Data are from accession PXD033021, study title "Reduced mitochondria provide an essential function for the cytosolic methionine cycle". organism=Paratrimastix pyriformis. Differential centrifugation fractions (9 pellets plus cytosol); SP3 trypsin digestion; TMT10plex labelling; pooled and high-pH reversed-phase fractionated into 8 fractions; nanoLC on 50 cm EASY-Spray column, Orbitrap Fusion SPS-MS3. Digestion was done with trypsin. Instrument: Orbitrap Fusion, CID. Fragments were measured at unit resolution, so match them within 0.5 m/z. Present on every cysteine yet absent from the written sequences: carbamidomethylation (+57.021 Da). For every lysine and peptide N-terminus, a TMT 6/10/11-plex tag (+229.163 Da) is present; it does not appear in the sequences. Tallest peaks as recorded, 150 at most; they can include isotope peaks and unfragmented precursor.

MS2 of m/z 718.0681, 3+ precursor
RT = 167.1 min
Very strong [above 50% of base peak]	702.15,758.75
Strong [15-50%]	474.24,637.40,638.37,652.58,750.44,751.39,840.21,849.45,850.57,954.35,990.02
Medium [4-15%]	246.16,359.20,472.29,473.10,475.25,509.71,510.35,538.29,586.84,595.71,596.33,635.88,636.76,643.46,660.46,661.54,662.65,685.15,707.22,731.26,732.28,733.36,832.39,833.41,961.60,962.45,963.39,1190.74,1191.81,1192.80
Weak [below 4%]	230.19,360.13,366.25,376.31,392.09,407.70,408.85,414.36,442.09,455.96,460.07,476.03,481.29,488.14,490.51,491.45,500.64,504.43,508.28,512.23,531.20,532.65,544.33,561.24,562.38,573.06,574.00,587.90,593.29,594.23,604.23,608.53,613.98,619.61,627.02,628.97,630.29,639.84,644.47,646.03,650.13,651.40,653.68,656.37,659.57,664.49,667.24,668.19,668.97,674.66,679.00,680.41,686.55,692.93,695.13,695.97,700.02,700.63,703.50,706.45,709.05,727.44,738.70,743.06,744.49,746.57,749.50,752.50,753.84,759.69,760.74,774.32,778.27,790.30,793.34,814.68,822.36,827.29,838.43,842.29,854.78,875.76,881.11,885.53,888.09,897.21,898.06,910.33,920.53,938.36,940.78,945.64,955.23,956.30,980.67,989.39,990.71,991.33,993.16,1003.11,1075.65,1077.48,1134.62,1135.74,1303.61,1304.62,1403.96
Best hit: FLAVATEGGDLVLYDLAR
Chance of being right: 0.99
PTMs: only the fixed ones | Mass error: +2.1 ppm | Share of listed intensity explained: 62% | Cleavages seen: 11 of 17 | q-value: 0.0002 | Source protein: Clathrin heavy chain (PAPYR_3055, A0ABQ8UVL9) | Residues: 500-517 | Protein's organism: Paratrimastix pyriformis | Precursor neutral mass: 2151.182 Da | Order not shown by the fragments: F1-V4, A5-E7
Labelled peaks: y(2) at 246.16 | y(3) at 359.20 | y(4) at 474.24 | y(5) at 637.40 | y(6) at 750.44 | y(7) at 849.45 | b(4) at 660.46 | b(7) at 961.60 | b(9)^2 at 538.29 | b(10) at 1190.74 | b(11)^2 at 652.58 | b(12)^2 at 702.15 | b(13)^2 at 758.75 | b(14)^2 at 840.21 | b(16)^2 at 954.35 | b(17)^2 at 990.02 | b(2)-18 at 472.29 | b(11)-18^2 at 643.46 | y(3) isotope at 360.13 | b(2)-18 isotope at 473.10 | y(4) isotope at 475.25 | y(5) isotope at 638.37 | b(4) isotope at 661.54 | y(6) isotope at 751.39 | y(7) isotope at 850.57